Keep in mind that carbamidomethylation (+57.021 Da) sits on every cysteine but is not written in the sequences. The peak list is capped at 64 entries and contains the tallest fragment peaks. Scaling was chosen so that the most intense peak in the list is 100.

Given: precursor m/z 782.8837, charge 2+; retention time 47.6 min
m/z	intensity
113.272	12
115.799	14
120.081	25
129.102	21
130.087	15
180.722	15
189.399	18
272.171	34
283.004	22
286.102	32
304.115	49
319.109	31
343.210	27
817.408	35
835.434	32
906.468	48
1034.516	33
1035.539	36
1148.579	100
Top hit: TSDLNQAYESIAPR
Estimated probability: 0.99
Mods: none | Monoisotopic mass: 1563.7529 Da | Precursor mass error: -0.0 ppm | Intensity explained: 65% | Bonds covered: 7 of 13 | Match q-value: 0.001 | Measured neutral mass: 1563.753 Da | Residues the ladder does not order: T1-D3, Y8-I11, P13-R14
Fragment annotation:
113.272	12	unknown
115.799	14	unknown
120.081	25	unknown
129.102	21	unknown
130.087	15	unknown
180.722	15	unknown
189.399	18	unknown
272.171	34	y2
283.004	22	unknown
286.102	32	b3-H2O
304.115	49	b3
319.109	31	unknown
343.210	27	y3
817.408	35	y7-H2O
835.434	32	y7
906.468	48	y8
1034.516	33	y9
1035.539	36	unknown
1148.579	100	y10

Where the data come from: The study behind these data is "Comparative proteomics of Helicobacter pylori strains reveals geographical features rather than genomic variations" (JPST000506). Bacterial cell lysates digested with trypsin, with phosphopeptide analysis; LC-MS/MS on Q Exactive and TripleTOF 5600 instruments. The sample: organism: Helicobacter pylori. Protease: trypsin.